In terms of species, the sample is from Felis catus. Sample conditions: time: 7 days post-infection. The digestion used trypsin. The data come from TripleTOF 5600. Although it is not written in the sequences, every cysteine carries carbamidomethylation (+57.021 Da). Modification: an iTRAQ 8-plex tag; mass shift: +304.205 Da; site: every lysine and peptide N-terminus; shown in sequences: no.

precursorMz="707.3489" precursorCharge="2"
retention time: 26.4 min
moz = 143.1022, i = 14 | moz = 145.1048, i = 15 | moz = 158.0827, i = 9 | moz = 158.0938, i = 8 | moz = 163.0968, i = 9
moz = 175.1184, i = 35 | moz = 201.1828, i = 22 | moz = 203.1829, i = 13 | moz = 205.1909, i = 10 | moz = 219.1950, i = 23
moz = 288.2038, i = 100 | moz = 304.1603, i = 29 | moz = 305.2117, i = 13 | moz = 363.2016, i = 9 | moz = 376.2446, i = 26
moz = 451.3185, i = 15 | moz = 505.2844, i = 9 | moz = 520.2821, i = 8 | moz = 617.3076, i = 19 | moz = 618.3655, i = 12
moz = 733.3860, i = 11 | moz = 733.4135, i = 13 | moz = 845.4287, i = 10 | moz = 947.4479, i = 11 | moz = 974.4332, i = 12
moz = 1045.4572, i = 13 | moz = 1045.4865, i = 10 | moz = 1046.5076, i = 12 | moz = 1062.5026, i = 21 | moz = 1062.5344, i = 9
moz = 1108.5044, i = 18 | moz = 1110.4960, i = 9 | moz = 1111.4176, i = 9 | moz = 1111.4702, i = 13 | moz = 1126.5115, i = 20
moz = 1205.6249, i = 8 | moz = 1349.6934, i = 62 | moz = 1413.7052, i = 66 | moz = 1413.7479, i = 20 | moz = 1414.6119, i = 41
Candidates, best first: {"AEIDM(+15.99)MDIR": "55%", "AEIDMM(+15.99)DIR": "40%"}
Annotated peaks, assuming the first: y(1)-NH3 at 158.0938, y(1) at 175.1184, y(2) at 288.2038, intact tag at 305.2117, b(1) at 376.2446, b(2) at 505.2844, y(5)-CH4SO at 617.3076, b(3) at 618.3655, b(4) at 733.4135, b(7)-CH4SO at 1062.5026, b(7)-H2O at 1108.5044, b(7) at 1126.5115, p at 1413.7052